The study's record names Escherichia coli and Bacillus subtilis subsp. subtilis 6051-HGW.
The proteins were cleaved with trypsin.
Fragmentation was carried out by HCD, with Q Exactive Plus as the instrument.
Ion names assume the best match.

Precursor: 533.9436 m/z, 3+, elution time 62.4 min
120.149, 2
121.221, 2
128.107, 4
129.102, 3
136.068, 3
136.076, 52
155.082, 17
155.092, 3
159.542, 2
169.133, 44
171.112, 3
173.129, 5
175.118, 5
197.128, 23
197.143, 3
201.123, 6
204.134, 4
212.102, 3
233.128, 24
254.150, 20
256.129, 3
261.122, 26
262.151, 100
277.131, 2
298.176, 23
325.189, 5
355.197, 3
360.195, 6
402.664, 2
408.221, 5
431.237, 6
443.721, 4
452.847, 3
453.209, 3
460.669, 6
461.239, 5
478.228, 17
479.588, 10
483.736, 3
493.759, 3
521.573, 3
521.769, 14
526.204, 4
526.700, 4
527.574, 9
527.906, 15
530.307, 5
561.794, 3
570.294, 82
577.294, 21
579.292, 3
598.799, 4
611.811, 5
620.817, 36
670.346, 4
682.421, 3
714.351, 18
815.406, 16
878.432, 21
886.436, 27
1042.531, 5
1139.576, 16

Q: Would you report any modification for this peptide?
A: No modification to report.

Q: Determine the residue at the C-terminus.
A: It is arginine (R).

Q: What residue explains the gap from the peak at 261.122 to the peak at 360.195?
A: That is a gap of 99.073, so it matches valine (V) (residue mass 99.068).

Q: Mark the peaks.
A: {"136.08": "imm Y", "155.08": "internal PG", "169.13": "internal PV-28", "171.11": "internal VA", "173.13": "internal VT-28", "175.12": "y1", "197.13": "internal PV", "201.12": "internal VT", "233.13": "a2", "254.15": "internal PGV", "256.13": "internal TPG", "261.12": "b2", "262.15": "y2", "298.18": "internal PVT", "325.19": "internal PGVA", "355.20": "internal VTPG", "360.20": "b3", "443.72": "y8^2", "453.21": "internal HVTD", "461.24": "b4", "478.23": "y4", "479.59": "y14^3", "521.77": "y10^2", "561.79": "b11^2", "570.29": "y11^2", "577.29": "y5", "611.81": "y12-18^2", "620.82": "y12^2", "670.35": "y13^2", "714.35": "y6", "815.41": "y7", "886.44": "y8", "1042.53": "y10", "1139.58": "y11"}

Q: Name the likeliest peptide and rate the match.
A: YPVTPGVATHVTDSR
Reliability: 99%
Other contenders: none in contention